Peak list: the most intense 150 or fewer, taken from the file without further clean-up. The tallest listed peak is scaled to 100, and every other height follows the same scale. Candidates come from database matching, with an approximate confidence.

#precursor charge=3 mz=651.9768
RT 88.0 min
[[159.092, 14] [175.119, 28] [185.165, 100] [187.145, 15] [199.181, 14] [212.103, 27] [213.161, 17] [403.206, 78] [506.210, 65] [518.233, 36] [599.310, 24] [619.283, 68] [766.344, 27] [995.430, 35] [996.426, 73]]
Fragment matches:
y1 175.119
a2 185.165
int. PN 212.103
b2 213.161
y4 403.206
int. PNFM[Oxidation] 506.210
y5 518.233
y6 619.283
y7 766.344
y10 995.430
Top candidate: VIPNFM[Oxidation]LQGGDFTDGNGR
Est. probability: 0.90
PTMs: oxidation on M6; Molecular formula: C84H128N24O28S; Calculated monoisotopic mass: 1952.9051 Da; Error: +1.8 ppm; Matched intensity: 77%; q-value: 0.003; Source protein: Peptidyl-prolyl cis-trans isomerase (THAPSDRAFT_29244, B8C7H9); Protein positions: 87-104; Observed mass: 1952.909 Da

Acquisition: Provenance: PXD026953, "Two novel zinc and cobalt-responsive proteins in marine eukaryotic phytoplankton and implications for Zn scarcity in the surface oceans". Experimental condition: organism: Thalassiosira pseudonana; strain: CCMP1335; material: whole cells; treatment: cobalt added (no zinc); time: log phase; medium: EDTA-buffered trace metal seawater medium. Proteolytic enzyme: trypsin. Note that the instrument was Q Exactive.